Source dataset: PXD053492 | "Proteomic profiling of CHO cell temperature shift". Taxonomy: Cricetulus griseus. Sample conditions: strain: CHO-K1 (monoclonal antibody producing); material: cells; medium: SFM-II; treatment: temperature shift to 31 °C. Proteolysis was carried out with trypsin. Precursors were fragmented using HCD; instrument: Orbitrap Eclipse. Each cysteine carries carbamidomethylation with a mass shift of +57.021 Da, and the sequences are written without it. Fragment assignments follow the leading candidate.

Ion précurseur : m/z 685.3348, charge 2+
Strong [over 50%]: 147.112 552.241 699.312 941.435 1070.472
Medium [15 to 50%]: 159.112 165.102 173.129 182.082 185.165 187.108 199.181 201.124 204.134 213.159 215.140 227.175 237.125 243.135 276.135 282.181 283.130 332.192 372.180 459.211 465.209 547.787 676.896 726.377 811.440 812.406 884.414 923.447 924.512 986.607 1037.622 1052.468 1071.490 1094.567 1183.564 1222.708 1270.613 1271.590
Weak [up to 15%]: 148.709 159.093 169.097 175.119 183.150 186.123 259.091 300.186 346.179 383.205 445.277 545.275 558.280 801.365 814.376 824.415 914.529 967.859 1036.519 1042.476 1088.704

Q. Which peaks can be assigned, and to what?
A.
* 147.112 = y1
* 465.209 = y4
* 552.241 = y5
* 699.312 = y6
* 812.406 = y7
* 941.435 = y8
* 1070.472 = y9
* 1183.564 = y10
* 1270.613 = y11
* 187.108 = b2
* 300.186 = b3
* 558.280 = b5
* 923.447 = y8-H2O
* 1052.468 = y9-H2O
* 169.097 = b2-H2O
* 282.181 = b3-H2O
* 159.112 = a2
* 173.129 = int(SL-CO)
* 201.124 = int(SL)
* 215.140 = int(LE-CO)
* 243.135 = int(LE)
* 259.091 = int(EE)
* 459.211 = int(SLEE)

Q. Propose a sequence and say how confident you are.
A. VSLEEIFSGCTK
Assignment confidence: confident, 99%
Also possible: none

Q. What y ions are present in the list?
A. y1, y4, y5, y6, y7, y8, y9, y10 and y11.

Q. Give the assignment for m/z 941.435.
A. m/z 941.435 corresponds to y8, i.e. the last 8 residues (EIFSGCTK), charge 1+.